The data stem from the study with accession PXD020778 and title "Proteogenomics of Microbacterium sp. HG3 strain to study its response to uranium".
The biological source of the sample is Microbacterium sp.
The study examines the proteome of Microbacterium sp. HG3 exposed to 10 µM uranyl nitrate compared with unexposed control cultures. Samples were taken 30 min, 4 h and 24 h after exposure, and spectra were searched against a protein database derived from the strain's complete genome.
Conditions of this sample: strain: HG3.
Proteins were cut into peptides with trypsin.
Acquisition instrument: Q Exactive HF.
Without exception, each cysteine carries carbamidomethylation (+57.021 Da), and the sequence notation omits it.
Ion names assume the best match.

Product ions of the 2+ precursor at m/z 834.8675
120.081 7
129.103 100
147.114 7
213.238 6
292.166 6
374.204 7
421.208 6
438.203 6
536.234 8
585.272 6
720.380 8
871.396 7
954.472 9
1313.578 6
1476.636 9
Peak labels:
* 147.114 = y1
* 438.203 = y4
* 585.272 = y5
* 871.396 = y9
* 292.166 = b2
* 421.208 = b3
* 536.234 = b4
* 129.103 = y1-H2O
* 374.204 = y4-CH4SO
* 954.472 = y10-CH4SO
* 1476.636 = y14-CH4SO
* 120.081 = immonium F
Plausible peptides:
  KYEDDFSAGAFSGM[Oxidation]K (confidence 0.99)
Molecular formula: C73H105N17O26S | Theoretical neutral mass: 1667.7137 Da | Explained intensity: 90% | Bond coverage: 7 of 14 | Precursor neutral mass: 1667.720 Da | Stretches of unproven order: K1-Y2, D5-F6, S7-A10, S12-M14